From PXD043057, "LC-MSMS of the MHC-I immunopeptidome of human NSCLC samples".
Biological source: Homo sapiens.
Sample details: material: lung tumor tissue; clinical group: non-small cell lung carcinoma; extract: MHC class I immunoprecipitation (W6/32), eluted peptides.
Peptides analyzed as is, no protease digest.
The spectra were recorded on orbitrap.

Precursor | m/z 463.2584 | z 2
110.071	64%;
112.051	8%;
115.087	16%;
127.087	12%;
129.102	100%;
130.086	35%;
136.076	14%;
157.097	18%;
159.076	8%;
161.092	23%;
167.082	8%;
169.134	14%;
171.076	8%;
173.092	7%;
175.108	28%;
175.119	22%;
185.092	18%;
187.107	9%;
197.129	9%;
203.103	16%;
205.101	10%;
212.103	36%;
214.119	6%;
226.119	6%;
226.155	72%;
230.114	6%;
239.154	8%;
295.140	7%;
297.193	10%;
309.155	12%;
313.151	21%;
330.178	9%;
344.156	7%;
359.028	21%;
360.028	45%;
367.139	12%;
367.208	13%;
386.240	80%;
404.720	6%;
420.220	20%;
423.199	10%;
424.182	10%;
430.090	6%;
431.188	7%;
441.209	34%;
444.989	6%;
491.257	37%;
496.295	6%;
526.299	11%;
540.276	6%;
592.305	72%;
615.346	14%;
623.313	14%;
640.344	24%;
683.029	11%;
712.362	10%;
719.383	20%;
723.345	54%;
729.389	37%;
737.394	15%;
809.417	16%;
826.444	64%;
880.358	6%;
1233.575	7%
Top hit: VPNTQPKAA (very high)
Modified residues: none
Formula: C40H68N12O13
Matched intensity: 27%
Cleavages seen: 5 of 8
Protein: Melanoma-associated antigen D1 (MAGED1, Q9Y5V3)
Position in protein: 103-111
Organism: Homo sapiens
Observed mass: 924.502 Da
Residues whose order the peaks leave open: T4-Q5, P6-K7
Annotated peaks:
- 161.092: y2
- 386.240: y4
- 615.346: y6
- 729.389: y7
- 826.444: y8
- 197.129: b2
- 540.276: b5
- 712.362: y7-NH3
- 809.417: y8-NH3
- 404.720: y8-H2O++
- 169.134: a2
- 295.140: internal PNT-H2O
- 297.193: internal PKA
- 313.151: internal PNT
- 344.156: internal NTQ
- 441.209: internal PNTQ